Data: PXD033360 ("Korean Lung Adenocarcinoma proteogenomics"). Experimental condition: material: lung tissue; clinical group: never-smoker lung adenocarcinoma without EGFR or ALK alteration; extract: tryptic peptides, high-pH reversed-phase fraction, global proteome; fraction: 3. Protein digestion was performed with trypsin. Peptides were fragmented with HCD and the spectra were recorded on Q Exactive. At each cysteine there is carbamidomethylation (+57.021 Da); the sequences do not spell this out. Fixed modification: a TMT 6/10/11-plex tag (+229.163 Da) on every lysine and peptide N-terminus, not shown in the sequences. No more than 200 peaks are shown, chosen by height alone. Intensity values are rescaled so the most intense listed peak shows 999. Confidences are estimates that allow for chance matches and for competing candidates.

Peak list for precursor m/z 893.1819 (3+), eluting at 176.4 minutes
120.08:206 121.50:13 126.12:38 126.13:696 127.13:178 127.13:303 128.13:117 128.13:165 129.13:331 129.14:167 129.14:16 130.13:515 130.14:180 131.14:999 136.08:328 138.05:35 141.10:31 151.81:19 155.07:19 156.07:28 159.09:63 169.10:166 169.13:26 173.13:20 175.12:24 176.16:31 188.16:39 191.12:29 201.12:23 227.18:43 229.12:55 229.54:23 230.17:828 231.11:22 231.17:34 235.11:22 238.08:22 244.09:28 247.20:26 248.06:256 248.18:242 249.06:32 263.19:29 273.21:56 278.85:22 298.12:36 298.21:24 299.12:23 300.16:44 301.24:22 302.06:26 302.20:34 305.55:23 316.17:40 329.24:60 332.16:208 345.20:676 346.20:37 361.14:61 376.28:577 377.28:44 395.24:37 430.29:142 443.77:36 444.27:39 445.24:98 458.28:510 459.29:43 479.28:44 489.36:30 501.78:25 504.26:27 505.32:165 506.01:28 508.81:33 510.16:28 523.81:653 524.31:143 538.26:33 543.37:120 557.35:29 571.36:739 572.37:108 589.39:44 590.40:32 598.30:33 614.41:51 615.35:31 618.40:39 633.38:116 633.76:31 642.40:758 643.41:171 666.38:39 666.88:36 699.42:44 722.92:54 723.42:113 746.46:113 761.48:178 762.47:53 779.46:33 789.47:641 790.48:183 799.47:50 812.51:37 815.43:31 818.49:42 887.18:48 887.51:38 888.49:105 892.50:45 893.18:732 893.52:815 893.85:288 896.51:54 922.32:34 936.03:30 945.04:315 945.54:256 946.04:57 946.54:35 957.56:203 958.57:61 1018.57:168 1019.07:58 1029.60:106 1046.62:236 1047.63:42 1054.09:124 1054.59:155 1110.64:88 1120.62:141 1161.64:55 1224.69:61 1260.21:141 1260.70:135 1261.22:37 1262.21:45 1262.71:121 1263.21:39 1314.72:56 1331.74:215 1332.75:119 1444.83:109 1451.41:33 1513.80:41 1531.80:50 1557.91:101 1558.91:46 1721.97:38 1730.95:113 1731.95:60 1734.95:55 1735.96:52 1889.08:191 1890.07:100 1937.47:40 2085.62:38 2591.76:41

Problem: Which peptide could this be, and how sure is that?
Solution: DLLAFPAYLLGIDSGRLQEK
Confidence: confident, 99%

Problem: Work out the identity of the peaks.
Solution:
* 120.08 = Imm-F
* 126.12 = reporter
* 126.13 = reporter
* 127.13 = reporter
* 127.13 = reporter
* 128.13 = reporter
* 128.13 = reporter
* 129.13 = reporter
* 129.14 = reporter
* 129.14 = reporter
* 130.13 = reporter
* 130.14 = reporter
* 131.14 = reporter
* 136.08 = Imm-Y
* 141.10 = int PA-CO
* 169.10 = int PA
* 201.12 = int ID-CO
* 227.18 = int LL
* 229.12 = int ID
* 230.17 = intact tag
* 231.17 = intact tag+i
* 235.11 = int AY
* 298.21 = int LLA
* 316.17 = int AFP
* 332.16 = int PAY
* 345.20 = b1
* 346.20 = b1+i
* 376.28 = y1
* 377.28 = y1+i
* 430.29 = a2
* 445.24 = int PAYL
* 458.28 = b2
* 459.29 = b2+i
* 505.32 = y2
* 523.81 = y7^2
* 524.31 = y7^2+i
* 543.37 = a3
* 571.36 = b3
* 572.37 = b3+i
* 614.41 = a4
* 633.38 = y3
* 642.40 = b4
* 643.41 = b4+i
* 666.38 = y10^2
* 666.88 = y10^2+i
* 722.92 = y11^2
* 746.46 = y4
* 761.48 = a5
* 779.46 = y12^2
* 789.47 = b5
* 790.48 = b5+i
* 887.18 = prec-H2O^3
* 887.51 = prec-H2O^3+i
* 893.18 = prec^3
* 893.52 = prec^3+i
* 893.85 = prec^3+2i
* 896.51 = y14^2
* 936.03 = y15-H2O^2
* 945.04 = y15^2
* 945.54 = y15^2+i
* 946.04 = y15^2+2i
* 946.54 = y15^2+3i
* 957.56 = b7
* 958.57 = b7+i
* 1018.57 = y16^2
* 1019.07 = y16^2+i
* 1029.60 = y7-NH3
* 1046.62 = y7
* 1047.63 = y7+i
* 1054.09 = y17^2
* 1054.59 = y17^2+i
* 1110.64 = y18^2
* 1120.62 = b8
* 1161.64 = y8
* 1314.72 = y10-NH3
* 1331.74 = y10
* 1332.75 = y10+i
* 1444.83 = y11
* 1557.91 = y12
* 1558.91 = y12+i
* 1889.08 = y15